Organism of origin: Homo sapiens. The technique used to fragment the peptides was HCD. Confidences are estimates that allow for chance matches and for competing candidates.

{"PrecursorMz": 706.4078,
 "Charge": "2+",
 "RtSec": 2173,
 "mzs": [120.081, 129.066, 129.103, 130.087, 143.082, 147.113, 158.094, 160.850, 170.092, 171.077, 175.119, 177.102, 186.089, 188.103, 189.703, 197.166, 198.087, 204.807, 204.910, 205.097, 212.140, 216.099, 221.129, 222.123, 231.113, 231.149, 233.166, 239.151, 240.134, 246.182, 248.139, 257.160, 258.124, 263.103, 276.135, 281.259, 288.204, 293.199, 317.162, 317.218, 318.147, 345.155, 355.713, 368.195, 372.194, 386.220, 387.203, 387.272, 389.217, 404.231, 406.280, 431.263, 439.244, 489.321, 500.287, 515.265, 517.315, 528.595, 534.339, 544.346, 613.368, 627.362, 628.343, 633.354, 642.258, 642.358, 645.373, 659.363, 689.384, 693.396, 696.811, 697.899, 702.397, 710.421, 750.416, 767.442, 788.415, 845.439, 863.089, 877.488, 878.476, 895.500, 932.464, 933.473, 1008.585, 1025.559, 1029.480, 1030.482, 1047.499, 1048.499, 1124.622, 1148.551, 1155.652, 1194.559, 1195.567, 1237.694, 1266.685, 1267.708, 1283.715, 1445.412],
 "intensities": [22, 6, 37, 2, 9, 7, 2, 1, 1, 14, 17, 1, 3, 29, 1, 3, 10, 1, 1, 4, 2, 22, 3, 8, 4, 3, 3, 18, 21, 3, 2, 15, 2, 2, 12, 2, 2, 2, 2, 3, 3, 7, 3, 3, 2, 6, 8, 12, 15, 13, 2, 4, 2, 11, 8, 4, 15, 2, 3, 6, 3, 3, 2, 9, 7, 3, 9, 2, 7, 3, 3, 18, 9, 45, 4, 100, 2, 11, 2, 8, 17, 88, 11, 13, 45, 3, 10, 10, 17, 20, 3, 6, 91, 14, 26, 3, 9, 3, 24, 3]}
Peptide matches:
- KQFIQGPPEVIR [99%]
Modifications: none | Monoisotopic mass: 1410.7983 Da | Matched intensity: 62% | Bond coverage: 10 of 11 | Residues the ladder does not order: P8-E9
Assignments: {"imm. F": 120.081, "y1-17": 158.094, "y1": 175.119, "QG internal": 186.089, "b2-18": 239.151, "b2-17": 240.134, "QF-28 internal": 248.139, "b2": 257.160, "QF internal": 276.135, "y2": 288.204, "y6^2+": 355.713, "b3-18": 386.220, "b3-17": 387.203, "y3": 387.272, "QFI internal": 389.217, "b3": 404.231, "y8-18^2+": 439.244, "a4": 489.321, "b4-17": 500.287, "b4": 517.315, "y5": 613.368, "b5-18": 627.362, "b5-17": 628.343, "y11-18^2+": 633.354, "y11^2+": 642.358, "b5": 645.373, "y6-17": 693.396, "precursor-17^2+": 697.899, "b6": 702.397, "y6": 710.421, "y7-17": 750.416, "y7": 767.442, "y8-18": 877.488, "y8": 895.500, "y9": 1008.585, "b10": 1124.622, "y10": 1155.652, "b11": 1237.694, "y11-17": 1266.685, "y11": 1283.715}